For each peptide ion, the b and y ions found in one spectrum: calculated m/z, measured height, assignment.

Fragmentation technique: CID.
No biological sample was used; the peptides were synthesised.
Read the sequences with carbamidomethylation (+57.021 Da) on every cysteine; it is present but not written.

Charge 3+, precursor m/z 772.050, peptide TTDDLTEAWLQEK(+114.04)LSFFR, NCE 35
318.130 1 b3
322.187 4 y2
433.157 3 b4
456.259 2 y6^2
469.256 9 y3
520.780 3 y7^2
546.241 5 b5
556.288 19 y4
584.809 6 y8^2
641.351 15 y9^2
647.288 3 b6
669.372 11 y5
734.391 13 y10^2
823.389 3 b13^2
834.431 20 y12^2
847.368 3 b8
879.931 1 b14^2
884.954 20 y13^2
911.510 5 y6
923.447 3 b15^2
941.497 6 y14^2
999.010 18 y15^2
1033.447 3 b9
1040.552 5 y7
1056.523 100 y16^2
1070.515 2 b17^2
1107.047 5 y17^2
1146.531 2 b10
1168.611 4 y8
1281.695 2 y9

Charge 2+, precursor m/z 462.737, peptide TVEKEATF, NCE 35
166.086 42 y1
201.123 32 b2
267.134 5 y2
298.158 1 y5^2
330.166 4 b3
338.171 1 y3
362.679 2 y6^2
380.198 12 b7^2
412.213 3 y7^2
587.304 1 b5
595.309 7 y5
658.341 5 b6
724.351 100 y6
759.388 87 b7

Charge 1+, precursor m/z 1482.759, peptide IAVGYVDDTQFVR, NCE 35
549.314 2 y4
603.350 1 b6
650.362 100 y5
765.389 80 y6
833.404 1 b8
880.416 4 y7
979.484 3 y8
1062.510 2 b10
1142.548 5 y9
1199.569 9 y10
1209.579 4 b11
1298.638 10 y11
1308.647 2 b12
1369.675 3 y12

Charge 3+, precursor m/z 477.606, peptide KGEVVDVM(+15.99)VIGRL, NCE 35
229.658 12 y4^2
279.192 14 y5^2
288.203 3 y2
315.166 1 b3
345.224 98 y3
352.710 41 y6^2
364.203 10 b7^2
402.244 18 y7^2
414.235 6 b4
437.721 89 b8^2
458.309 100 y4
459.758 34 y8^2
487.255 42 b9^2
509.292 2 y9^2
513.303 8 b5
543.797 46 b10^2
557.377 83 y5
558.826 26 y10^2
572.308 5 b11^2
628.330 21 b6
650.358 36 b12^2
651.858 11 y12^2
704.412 9 y6
727.398 34 b7
874.434 34 b8
973.502 21 b9

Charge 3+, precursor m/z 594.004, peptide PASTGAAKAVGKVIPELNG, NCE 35
190.082 3 y2
256.129 2 b3
303.166 3 y3
357.177 2 b4
378.206 2 b9^2
414.198 6 b5
427.740 4 b10^2
432.209 2 y4
435.258 2 y8^2
456.251 4 b11^2
463.769 3 y9^2
485.235 7 b6
513.303 7 y10^2
520.298 9 b12^2
529.262 31 y5
548.822 10 y11^2
556.273 31 b7
569.833 94 b13^2
612.869 5 y12^2
626.375 78 b14^2
642.346 7 y6
648.388 7 y13^2
674.901 7 b15^2
684.367 13 b8
712.417 9 y15^2
739.422 35 b16^2
741.414 4 y7
755.405 7 b9
762.941 4 y16^2
795.964 100 b17^2
806.457 48 y17^2
841.975 5 y18^2
852.986 3 b18^2
854.473 8 b10
869.509 2 y8
911.495 3 b11
926.531 4 y9
1025.599 2 y10

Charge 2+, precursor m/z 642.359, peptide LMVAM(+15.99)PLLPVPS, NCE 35
203.103 30 y2
245.132 1 b2
344.200 1 b3
399.224 15 y4
415.237 2 b4
512.308 14 y5
562.273 36 b5
625.392 5 y6
722.445 45 y7
772.410 13 b7
869.480 3 y8
885.494 32 b8
940.517 3 y9
1081.615 100 b10

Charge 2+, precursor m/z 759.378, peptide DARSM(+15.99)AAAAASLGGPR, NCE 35
701.865 100 y15^2
719.314 9 b7
799.442 6 y9
870.479 6 y10
941.516 6 y11

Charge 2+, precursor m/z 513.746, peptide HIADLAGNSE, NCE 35
148.060 7 y1
235.092 33 y2
349.135 7 y3
396.704 7 b8^2
406.157 26 y4
437.214 11 b4
440.220 100 b9^2
477.194 22 y5
550.298 22 b5
621.336 56 b6
678.357 15 b7
705.305 7 y7
792.400 56 b8
879.432 37 b9

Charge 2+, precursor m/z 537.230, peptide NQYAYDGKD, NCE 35
243.109 31 b2
262.140 4 y2
299.129 2 y5^2
319.161 19 y3
334.648 2 y6^2
406.172 28 b3
416.180 3 y7^2
434.188 24 y4
470.712 51 b8^2
477.209 36 b4
480.209 23 y8^2
597.251 45 y5
640.273 22 b5
668.289 52 y6
755.299 16 b6
812.321 5 b7
831.352 100 y7
940.416 16 b8
959.411 2 y8

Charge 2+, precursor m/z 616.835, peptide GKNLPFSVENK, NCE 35
186.124 4 b2
261.156 6 y2
300.167 3 b3
390.198 4 y3
410.714 1 y7^2
413.251 17 b4
467.256 1 y8^2
486.761 7 b9^2
489.267 3 y4
510.303 2 b5
543.783 3 b10^2
576.299 9 y5
588.325 15 y10^2
657.372 4 b6
723.367 5 y6
744.404 4 b7
820.420 100 y7
843.472 6 b8
933.504 15 y8
972.515 11 b9
1047.547 25 y9
1086.558 7 b10

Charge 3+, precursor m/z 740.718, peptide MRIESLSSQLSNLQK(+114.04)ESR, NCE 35
262.151 34 y2
288.149 5 b2
317.169 2 y4^2
365.699 1 b6^2
381.199 5 y5^2
391.194 42 y3
401.233 3 b3
409.215 8 b7^2
437.741 14 y6^2
452.731 7 b8^2
494.762 18 y7^2
516.761 20 b9^2
530.276 40 b4
538.278 29 y8^2
573.303 31 b10^2
594.820 18 y9^2
616.819 13 b11^2
617.308 29 b5
633.331 74 y4
658.849 13 y10^2
673.840 12 b12^2
702.365 49 y11^2
730.392 100 b6
745.882 4 y12^2
761.390 97 y5
794.412 16 b14^2
802.424 2 y13^2
817.424 37 b7
845.940 7 y14^2
874.474 46 y6
904.456 21 b8
910.461 4 y15^2
915.481 34 b15^2
967.003 8 y16^2
980.002 47 b16^2
988.517 52 y7
1023.518 18 b17^2
1032.514 67 b9
1045.053 3 y17^2
1075.549 80 y8
1145.598 36 b10
1188.633 16 y9
1232.630 12 b11
1316.692 3 y10
1346.673 9 b12
1459.757 6 b13
1587.816 4 b14

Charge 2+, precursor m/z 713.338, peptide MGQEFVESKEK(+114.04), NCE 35
261.156 21 y1
317.128 14 b3
390.198 14 y2
446.170 21 b4
490.756 2 y7^2
518.293 35 y3
518.742 6 b9^2
555.277 1 y8^2
583.263 1 b10^2
593.239 26 b5
605.325 89 y4
619.307 11 y9^2
647.817 18 y10^2
692.307 38 b6
734.368 100 y5
821.350 23 b7
833.436 87 y6
908.382 10 b8
980.505 62 y7
1036.477 15 b9
1109.547 25 y8
1165.519 35 b10
1294.627 2 y10

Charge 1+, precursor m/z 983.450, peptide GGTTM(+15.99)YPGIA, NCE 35
357.213 5 y4
520.277 8 y5
627.244 26 b6
667.312 3 y6
724.297 2 b7
768.360 2 y7
781.319 4 b8
869.407 2 y8
894.403 100 b9